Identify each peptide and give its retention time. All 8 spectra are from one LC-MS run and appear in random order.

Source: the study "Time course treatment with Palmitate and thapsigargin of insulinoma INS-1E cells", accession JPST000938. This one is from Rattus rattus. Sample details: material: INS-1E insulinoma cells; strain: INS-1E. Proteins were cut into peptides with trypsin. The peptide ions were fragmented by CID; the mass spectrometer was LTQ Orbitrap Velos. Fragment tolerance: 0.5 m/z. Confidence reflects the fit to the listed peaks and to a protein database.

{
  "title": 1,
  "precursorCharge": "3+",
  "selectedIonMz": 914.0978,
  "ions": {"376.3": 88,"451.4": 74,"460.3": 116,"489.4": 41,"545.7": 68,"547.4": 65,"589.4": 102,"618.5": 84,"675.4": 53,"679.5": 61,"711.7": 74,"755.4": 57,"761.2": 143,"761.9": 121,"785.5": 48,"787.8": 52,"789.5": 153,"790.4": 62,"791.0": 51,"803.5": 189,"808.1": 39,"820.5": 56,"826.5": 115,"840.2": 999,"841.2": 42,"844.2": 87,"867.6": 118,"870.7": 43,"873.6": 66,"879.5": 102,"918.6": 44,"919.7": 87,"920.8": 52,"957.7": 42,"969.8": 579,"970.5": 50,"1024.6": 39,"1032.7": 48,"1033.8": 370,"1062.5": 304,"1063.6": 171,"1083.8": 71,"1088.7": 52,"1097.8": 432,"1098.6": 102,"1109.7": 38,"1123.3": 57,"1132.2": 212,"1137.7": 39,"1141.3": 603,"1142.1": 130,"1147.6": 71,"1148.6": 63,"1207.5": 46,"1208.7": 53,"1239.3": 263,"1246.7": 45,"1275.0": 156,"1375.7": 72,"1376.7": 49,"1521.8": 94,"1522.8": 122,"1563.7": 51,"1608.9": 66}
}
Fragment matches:
ion	m/z
y5	460.3
y6 +S	547.4
y7 +Q	675.4
y8 +Q	803.5
y10 +C[Carbamidomethyl]V	1062.5
y15	1563.7
b8²⁺	589.4
b10²⁺ +PM[Oxidation]	711.7
b11 +T	1522.8
b11²⁺	761.9
b13²⁺ +GV	840.2
b15²⁺ +C[Carbamidomethyl]V	969.8
b16²⁺ +Q	1033.8
b17²⁺ +Q	1097.8
b18²⁺ +S	1141.3
b20²⁺ +PV	1239.3
b21²⁺ +A	1275.0
y8-H2O	785.5
b17-H2O²⁺	1088.7
b18-H2O²⁺	1132.2
a9	1246.7
y10+i	1063.6
Peptide: [iTRAQ8plex]-QGADREESPM[Oxidation]TGVC[Carbamidomethyl]VQQSPVASS
ID confidence: 99%
Alternative assignments: none
Retention time: 42.7 min

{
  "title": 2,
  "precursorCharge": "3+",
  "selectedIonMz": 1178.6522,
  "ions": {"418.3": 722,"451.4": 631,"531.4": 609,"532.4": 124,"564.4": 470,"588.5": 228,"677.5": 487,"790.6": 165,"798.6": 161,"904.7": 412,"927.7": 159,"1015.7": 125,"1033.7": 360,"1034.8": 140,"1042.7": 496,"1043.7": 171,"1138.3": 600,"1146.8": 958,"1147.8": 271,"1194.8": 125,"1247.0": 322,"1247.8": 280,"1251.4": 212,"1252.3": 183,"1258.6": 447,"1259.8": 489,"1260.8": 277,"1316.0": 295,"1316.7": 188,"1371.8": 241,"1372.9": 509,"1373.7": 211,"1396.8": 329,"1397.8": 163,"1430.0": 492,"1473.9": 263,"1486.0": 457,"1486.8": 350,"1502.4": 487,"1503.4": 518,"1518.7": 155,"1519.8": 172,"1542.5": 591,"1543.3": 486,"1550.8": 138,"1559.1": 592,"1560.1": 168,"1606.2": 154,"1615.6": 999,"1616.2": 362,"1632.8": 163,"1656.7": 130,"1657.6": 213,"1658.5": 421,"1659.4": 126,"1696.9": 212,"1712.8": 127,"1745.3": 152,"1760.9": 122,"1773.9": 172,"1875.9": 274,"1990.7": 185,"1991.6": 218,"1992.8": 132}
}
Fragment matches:
ion	m/z
y1 +K[iTRAQ8plex]	451.4
y2 +L	564.4
y3 +I	677.5
y4 +I	790.6
y5 +N	904.7
y6 +E	1033.7
y7 +L	1146.8
y8 +L	1259.8
y9 +H	1396.8
y12 +DDF	1773.9
y18²⁺	1247.0
y22²⁺	1473.9
y23²⁺ +G	1502.4
y24²⁺ +I	1559.1
b1 +[iTRAQ8plex]-I	418.3
b2 +I	531.4
b3 +G	588.5
b5 +PL	798.6
b7 +ED	1042.7
b9 +SE	1258.6
b10 +L	1371.8
b11 +F	1518.7
b12 +N	1632.8
b13 +Q	1760.9
b14 +D	1875.9
b17²⁺ +DFH	1138.3
b18²⁺ +L	1194.8
b19²⁺ +L	1251.4
b20²⁺ +E	1316.0
b21²⁺ +N	1372.9
b23²⁺ +II	1486.0
b24²⁺ +L	1542.5
y6-H2O	1015.7
b2+i	532.4
y6+i	1034.8
b7+i	1043.7
y7+i	1147.8
y8+i	1260.8
y9+i	1397.8
b11+i	1519.8
Peptide: [iTRAQ8plex]-IIGPLEDSELFNQDDFHLLENIILK[iTRAQ8plex]
ID confidence: 99%
Alternative assignments: none
Retention time: 96.3 min

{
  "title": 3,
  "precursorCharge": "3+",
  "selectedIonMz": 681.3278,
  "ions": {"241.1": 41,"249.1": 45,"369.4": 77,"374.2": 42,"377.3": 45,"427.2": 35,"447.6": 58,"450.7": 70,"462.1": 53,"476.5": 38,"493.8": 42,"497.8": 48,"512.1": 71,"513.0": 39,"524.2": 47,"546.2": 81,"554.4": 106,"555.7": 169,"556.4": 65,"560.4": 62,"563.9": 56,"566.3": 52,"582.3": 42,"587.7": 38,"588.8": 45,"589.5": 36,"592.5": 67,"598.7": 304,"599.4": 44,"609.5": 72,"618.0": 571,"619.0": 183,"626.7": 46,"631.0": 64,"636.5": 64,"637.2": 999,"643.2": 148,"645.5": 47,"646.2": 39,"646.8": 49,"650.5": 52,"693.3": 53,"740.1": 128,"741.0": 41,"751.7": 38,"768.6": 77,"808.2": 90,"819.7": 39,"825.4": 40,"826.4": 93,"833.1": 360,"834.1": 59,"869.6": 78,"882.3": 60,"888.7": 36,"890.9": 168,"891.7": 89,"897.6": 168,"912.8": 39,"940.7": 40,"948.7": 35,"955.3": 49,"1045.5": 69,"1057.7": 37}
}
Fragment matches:
ion	m/z
y2 +DD	249.1
y6	693.3
y7 +D	808.2
b5²⁺	618.0
b7²⁺ +DE	740.1
b8²⁺ +G	768.6
b9²⁺ +E	833.1
b9³⁺	555.7
b10²⁺ +E	897.6
b10³⁺	598.7
b11³⁺ +D	637.2
y5-H2O	546.2
Peptide: [iTRAQ8plex]-K[iTRAQ8plex]REPDDEGEEDD
ID confidence: 99%
Alternative assignments: none
Retention time: 17.5 min

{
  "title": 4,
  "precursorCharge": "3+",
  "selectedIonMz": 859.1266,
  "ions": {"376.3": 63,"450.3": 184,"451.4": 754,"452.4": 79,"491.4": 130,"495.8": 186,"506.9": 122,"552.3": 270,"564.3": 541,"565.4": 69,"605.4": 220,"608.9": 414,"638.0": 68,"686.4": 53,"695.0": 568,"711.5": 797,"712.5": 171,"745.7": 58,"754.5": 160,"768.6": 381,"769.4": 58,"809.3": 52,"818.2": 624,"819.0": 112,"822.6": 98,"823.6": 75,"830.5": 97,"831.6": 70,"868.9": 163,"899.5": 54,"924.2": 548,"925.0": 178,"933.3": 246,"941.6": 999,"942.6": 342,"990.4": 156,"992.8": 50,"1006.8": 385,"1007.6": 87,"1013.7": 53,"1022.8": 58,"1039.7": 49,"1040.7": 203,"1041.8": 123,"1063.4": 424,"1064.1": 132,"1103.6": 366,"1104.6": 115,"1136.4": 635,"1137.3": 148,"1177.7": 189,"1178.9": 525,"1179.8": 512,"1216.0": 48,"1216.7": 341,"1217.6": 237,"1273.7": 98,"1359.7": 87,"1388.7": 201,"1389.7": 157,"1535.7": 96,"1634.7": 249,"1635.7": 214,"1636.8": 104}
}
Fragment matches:
ion	m/z
y1 +K[iTRAQ8plex]	451.4
y2 +L	564.3
y3 +F	711.5
y5 +TE	941.6
y6 +V	1040.7
y9 +GDF	1359.7
b1 +[iTRAQ8plex]-A	376.3
b2 +D	491.4
b3 +N	605.4
b5 +PQ	830.5
b6 +C[Carbamidomethyl]	990.4
b6²⁺	495.8
b7 +L	1103.6
b7²⁺	552.3
b8 +L	1216.7
b8²⁺	608.9
b9 +G	1273.7
b10 +D	1388.7
b10²⁺	695.0
b11 +F	1535.7
b11²⁺	768.6
b12 +V	1634.7
b12²⁺	818.2
b13²⁺ +T	868.9
b14²⁺ +E	933.3
b15²⁺ +F	1006.8
b16²⁺ +L	1063.4
y4-H2O	822.6
y6-H2O	1022.8
b14-H2O²⁺	924.2
y1+i	452.4
y2+i	565.4
y3+i	712.5
y5+i	942.6
y6+i	1041.8
b7+i	1104.6
b8+i	1217.6
b10+i	1389.7
b12+i	1635.7
Peptide: [iTRAQ8plex]-ADNPQC[Carbamidomethyl]LLGDFVTEFLK[iTRAQ8plex]
ID confidence: 99%
Alternative assignments: none
Retention time: 96.4 min

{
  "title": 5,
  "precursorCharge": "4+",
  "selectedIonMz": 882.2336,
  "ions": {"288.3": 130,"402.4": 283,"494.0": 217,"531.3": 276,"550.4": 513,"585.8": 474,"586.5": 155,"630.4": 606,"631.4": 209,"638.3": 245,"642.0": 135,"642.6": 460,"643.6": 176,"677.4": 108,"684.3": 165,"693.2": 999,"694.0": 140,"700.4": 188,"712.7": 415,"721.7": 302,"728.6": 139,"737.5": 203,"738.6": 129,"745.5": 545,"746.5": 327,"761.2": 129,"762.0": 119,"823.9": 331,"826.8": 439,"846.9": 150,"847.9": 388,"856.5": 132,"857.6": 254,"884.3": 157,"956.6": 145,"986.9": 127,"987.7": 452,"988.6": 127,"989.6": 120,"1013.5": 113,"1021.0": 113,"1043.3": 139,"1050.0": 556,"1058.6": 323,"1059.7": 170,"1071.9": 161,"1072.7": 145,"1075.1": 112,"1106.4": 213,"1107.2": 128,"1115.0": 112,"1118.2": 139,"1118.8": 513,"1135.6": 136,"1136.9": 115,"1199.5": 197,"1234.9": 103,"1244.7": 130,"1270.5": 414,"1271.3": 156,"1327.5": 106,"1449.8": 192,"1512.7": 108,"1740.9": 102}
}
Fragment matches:
ion	m/z
y2 +LR	288.3
y3 +N	402.4
y4 +E	531.3
y5 +V	630.4
y6 +D	745.5
y8 +LE	987.7
y9 +A	1058.6
y11 +DA	1244.7
y19²⁺	1043.3
y20²⁺ +G	1071.9
y25²⁺	1327.5
b3 +[iTRAQ8plex]-TRD	677.4
b6²⁺ +PVL	494.0
b7²⁺ +L	550.4
b8²⁺ +A	585.8
b9²⁺ +L	642.6
b10²⁺ +T	693.2
b11²⁺ +G	721.7
b13²⁺ +PL	826.8
b15²⁺ +LM[Oxidation]	956.6
b16²⁺ +E	1021.0
b17²⁺ +G	1050.0
b18²⁺ +L	1106.4
b20²⁺ +AD	1199.5
b21²⁺ +A	1234.9
b22²⁺ +A	1270.5
y7-H2O or b5-NH3	856.5
y5+i	631.4
y6+i	746.5
y8+i	988.6
y9+i	1059.7
Peptide: [iTRAQ8plex]-TRDPVLLALTGPLLM[Oxidation]EGLADAALEDVENLR
ID confidence: 99%
Alternative assignments: none
Retention time: 97.7 min

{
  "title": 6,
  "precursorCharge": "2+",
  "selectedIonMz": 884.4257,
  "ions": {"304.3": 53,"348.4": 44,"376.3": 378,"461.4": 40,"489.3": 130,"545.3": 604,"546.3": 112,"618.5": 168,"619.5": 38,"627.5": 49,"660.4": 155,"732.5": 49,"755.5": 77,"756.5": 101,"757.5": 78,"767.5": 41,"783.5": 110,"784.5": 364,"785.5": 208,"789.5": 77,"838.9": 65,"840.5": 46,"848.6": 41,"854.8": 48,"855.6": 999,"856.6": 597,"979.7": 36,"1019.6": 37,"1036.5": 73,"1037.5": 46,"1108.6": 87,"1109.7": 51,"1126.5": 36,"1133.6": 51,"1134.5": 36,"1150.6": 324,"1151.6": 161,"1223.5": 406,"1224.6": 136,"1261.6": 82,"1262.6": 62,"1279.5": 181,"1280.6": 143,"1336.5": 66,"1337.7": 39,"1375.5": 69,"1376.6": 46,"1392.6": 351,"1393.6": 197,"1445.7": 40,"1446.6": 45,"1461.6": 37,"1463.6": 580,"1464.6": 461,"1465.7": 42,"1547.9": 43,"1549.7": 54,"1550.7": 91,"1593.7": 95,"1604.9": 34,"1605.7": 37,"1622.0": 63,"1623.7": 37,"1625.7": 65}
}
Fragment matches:
ion	m/z
y2 +ER	304.3
y4 +LQ	545.3
y5 +D	660.4
y8 +C[Carbamidomethyl]SE	1036.5
y9 +N	1150.6
y10 +E	1279.5
y11 +L	1392.6
b1 +[iTRAQ8plex]-A	376.3
b2 +L	489.3
b3 +E	618.5
b4 +N	732.5
b7 +C[Carbamidomethyl]SE	1108.6
b8 +D	1223.5
b9 +L	1336.5
b11 +QE	1593.7
y11-NH3	1375.5
b10-H2O	1446.6
a1	348.4
a2	461.4
y4+i	546.3
b3+i	619.5
y8+i	1037.5
b7+i	1109.7
y9+i	1151.6
b8+i	1224.6
y10+i	1280.6
y11-NH3+i	1376.6
y11+i	1393.6
Peptide: [iTRAQ8plex]-ALENC[Carbamidomethyl]SEDLQER
ID confidence: 99%
Alternative assignments: none
Retention time: 46.1 min

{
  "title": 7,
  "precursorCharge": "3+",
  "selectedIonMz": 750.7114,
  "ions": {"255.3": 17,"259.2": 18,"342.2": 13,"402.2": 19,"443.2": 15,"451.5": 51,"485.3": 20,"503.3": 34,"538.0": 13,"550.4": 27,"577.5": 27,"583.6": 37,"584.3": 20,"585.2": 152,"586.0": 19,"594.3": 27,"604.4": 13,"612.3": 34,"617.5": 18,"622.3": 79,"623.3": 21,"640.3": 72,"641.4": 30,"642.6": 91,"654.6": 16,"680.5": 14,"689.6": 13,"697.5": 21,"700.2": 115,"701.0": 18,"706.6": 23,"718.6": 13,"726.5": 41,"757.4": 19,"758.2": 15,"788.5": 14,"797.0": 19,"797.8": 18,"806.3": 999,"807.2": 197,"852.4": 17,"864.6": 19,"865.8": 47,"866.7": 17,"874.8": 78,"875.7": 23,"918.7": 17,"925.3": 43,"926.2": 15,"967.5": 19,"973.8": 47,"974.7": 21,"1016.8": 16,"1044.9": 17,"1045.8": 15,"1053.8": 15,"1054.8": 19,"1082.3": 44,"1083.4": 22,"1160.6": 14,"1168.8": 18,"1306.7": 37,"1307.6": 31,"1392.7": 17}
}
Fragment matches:
ion	m/z
y1 +K[iTRAQ8plex]	451.5
y2 +V	550.4
y3 +R	706.6
y8²⁺	642.6
y9²⁺ +D	700.2
y11²⁺ +PD	806.3
y12²⁺ +H	874.8
y12³⁺	583.6
y13²⁺ +T	925.3
b4	503.3
b5 +H	640.3
b8 +PDD	967.5
y12-H2O²⁺	865.8
b5-H2O	622.3
a5	612.3
y7²⁺ or b10²⁺	585.2
b5-H2O+i	623.3
b5+i	641.4
Peptide: [Acetyl]-TEETHPDDDSYIVRVK[iTRAQ8plex]
ID confidence: 99%
Alternative assignments: none
Retention time: 51.9 min

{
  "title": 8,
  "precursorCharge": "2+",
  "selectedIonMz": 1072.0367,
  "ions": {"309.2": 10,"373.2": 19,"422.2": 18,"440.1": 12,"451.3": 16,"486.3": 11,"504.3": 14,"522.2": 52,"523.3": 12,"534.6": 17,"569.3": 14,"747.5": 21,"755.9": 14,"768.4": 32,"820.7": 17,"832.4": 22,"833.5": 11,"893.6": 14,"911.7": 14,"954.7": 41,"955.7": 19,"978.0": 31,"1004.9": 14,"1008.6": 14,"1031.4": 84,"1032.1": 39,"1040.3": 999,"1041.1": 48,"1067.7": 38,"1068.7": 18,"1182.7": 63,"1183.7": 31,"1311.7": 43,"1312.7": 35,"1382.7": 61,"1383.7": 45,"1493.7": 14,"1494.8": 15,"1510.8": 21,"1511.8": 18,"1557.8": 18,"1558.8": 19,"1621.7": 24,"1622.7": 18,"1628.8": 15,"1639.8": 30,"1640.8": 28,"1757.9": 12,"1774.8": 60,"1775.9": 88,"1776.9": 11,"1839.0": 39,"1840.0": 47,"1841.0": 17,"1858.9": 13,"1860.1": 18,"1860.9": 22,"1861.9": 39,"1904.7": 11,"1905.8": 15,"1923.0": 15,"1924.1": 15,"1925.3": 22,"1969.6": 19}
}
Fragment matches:
ion	m/z
y3 +FER	451.3
y4 +A	522.2
y5 +K[iTRAQ8plex]	954.7
y6 +L	1067.7
y7 +D	1182.7
y8 +E	1311.7
y9 +A	1382.7
y10 +Q	1510.8
y11 +E	1639.8
b7	832.4
y4+i	523.3
b7+i	833.5
y5+i	955.7
y6+i	1068.7
y7+i	1183.7
y8+i	1312.7
y9+i	1383.7
y10+i	1511.8
y11+i	1640.8
Peptide: [Acetyl]-M[Oxidation]NSLEQAEDLK[iTRAQ8plex]AFER
ID confidence: 99%
Alternative assignments: none
Retention time: 66.4 min